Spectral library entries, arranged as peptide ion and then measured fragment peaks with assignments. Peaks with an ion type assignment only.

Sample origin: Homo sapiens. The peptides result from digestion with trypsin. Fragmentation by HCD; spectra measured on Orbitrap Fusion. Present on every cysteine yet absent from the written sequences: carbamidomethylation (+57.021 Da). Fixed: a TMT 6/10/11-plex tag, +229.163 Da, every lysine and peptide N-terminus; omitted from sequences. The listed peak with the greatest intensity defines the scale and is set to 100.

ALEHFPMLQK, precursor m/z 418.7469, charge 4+
120.080, 53% imm F;
201.105, 10% internal PM-28;
229.100, 9% internal PM;
230.170, 19% cleaved tag;
244.158, 6% y2-17^2;
301.207, 3% b1;
331.695, 10% b4-18^2;
340.699, 100% b4^2;
376.275, 65% y1;
405.227, 7% b5-18^2;
414.233, 62% b5^2;
414.291, 5% b2;
462.759, 27% b6^2;
487.307, 43% y2-17;
504.334, 29% y2;
528.277, 5% b7^2;
543.333, 56% b3;
617.414, 5% y3;
652.396, 6% a4;
662.386, 4% b4-18;
680.392, 47% b4;
799.467, 5% a5;
827.464, 21% b5
Certainty: 0.99

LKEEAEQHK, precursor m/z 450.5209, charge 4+
230.170, 72% cleaved tag;
257.171, 38% y2^2;
312.686, 21% y3-17^2;
315.258, 9% a1;
343.252, 20% b1;
350.760, 8% b2^2;
376.275, 100% y1;
415.280, 19% b3^2;
446.020, 8% precursor-18^4;
446.264, 15% precursor-17^4;
446.518, 19% precursor-17^4 M+1;
479.801, 74% b4^2;
513.335, 37% y2;
515.320, 47% b5^2;
579.841, 64% b6^2;
624.363, 13% y3-17;
643.869, 28% b7^2
Certainty: 0.99

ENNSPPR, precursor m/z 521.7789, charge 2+
158.093, 13% y1-17;
175.119, 100% y1;
230.170, 43% cleaved tag;
255.145, 39% y2-17;
272.170, 20% y2;
352.197, 71% y3-17;
359.214, 12% b1;
369.223, 14% y3;
674.333, 46% b4
Certainty: 0.95

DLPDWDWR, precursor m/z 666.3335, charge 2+
158.092, 8% y1-17;
159.091, 27% imm W;
175.119, 30% y1;
213.087, 6% internal PD;
230.170, 48% cleaved tag;
344.168, 9% y2-17;
345.196, 43% b1;
361.197, 100% y2;
430.286, 12% a2;
458.280, 22% b2;
514.191, 7% internal PDWD;
662.300, 14% y4;
670.357, 25% b4;
874.380, 8% y6;
971.462, 19% b6;
987.465, 11% y7
Certainty: 0.99